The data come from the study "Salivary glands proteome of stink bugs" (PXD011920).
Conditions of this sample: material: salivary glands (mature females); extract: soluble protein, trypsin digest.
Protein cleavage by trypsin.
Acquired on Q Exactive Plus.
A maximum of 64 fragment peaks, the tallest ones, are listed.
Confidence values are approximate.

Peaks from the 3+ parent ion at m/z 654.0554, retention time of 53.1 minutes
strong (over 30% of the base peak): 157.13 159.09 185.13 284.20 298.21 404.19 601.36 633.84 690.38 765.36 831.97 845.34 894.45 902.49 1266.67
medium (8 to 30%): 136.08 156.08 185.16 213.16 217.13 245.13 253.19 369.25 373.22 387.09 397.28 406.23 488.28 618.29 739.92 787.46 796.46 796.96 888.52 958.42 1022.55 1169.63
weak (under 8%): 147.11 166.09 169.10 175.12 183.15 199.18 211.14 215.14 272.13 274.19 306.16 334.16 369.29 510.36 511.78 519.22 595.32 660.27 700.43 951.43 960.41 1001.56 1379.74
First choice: AIIAIVLPFKPYVETGTK
Estimated confidence: 99%
Modified residues: none
Molecular formula: C95H154N20O24
Theoretical neutral mass: 1959.1445 Da
Matched intensity: 64%
Bond coverage: 11 of 17
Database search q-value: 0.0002
Residues the ladder does not order: A1-I2, P11-E14, T15-T17
Fragment matches: 157.13 a2; 185.13 b2; 1266.67 y11; 894.45 y8; 633.84 y11^2; 298.21 b3; 831.97 y15^2; 284.20 int AIV; 690.38 y12^2; 397.28 int IAIV; 796.46 y14^2; 185.16 int IV-CO; 888.52 y16^2; 213.16 int IV; 369.25 b4; 245.13 int PF; 739.92 y13^2; 136.08 imm. Y; 1022.55 y9; 217.13 int PF-CO; 406.23 y4; 1169.63 y10; 511.78 y9^2; 147.11 y1; 1379.74 y12; 183.15 int LP-CO; 211.14 int LP
Looks chimeric with: GHYTEGAELVDSVLDVVR, 3+, precursor 653.66. Ions: 175.12 y1; 274.19 y2; 488.28 y4; 601.36 y5; 700.43 y6; 787.46 y7; 845.34 b8; 902.49 y8; 958.42 b9; 1001.56 y9